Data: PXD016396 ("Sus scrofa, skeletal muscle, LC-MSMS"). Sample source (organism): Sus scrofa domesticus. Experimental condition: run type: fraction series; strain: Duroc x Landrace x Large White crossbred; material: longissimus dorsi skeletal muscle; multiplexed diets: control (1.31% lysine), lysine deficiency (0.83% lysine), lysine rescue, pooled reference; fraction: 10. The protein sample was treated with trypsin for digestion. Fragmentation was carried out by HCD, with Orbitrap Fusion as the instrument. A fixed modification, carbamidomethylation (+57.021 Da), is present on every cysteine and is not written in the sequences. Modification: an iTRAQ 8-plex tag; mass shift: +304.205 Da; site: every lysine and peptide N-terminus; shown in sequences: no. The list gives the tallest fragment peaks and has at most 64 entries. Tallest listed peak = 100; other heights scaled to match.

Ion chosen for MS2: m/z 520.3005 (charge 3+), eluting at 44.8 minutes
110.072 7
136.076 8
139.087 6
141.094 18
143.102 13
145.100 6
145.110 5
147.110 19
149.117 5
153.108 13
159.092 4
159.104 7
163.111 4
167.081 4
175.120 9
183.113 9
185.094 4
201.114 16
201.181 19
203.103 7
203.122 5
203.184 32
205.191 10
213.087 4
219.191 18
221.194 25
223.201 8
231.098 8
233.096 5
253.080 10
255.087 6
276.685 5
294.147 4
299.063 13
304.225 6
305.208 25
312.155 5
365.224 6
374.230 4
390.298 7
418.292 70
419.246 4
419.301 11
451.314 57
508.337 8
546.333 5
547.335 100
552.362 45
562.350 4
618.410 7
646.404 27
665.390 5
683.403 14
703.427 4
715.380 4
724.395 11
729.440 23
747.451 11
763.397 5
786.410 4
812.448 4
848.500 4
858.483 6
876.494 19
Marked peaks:
TE-CO internal	203.103
TE-H2O internal	213.087
TE internal	231.098
MT internal	233.096
y2^2	276.685
a1	390.298
b1	418.292
y1	451.314
b2	547.335
y2	552.362
a3	618.410
b3	646.404
y3-H2O	665.390
y3	683.403
b4-H2O	729.440
b4	747.451
y4	812.448
a5	848.500
b5-H2O	858.483
b5	876.494
Potential peptides: {"LEVTEMTK": "99%"}
Modifications: only the fixed ones
Chemical formula: C54[13C]14H119N15[15N]2O21S
Precursor error: -6.5 ppm
Bonds covered: 7 of 7
Measured neutral mass: 1557.880 Da
Residues the ladder does not order: none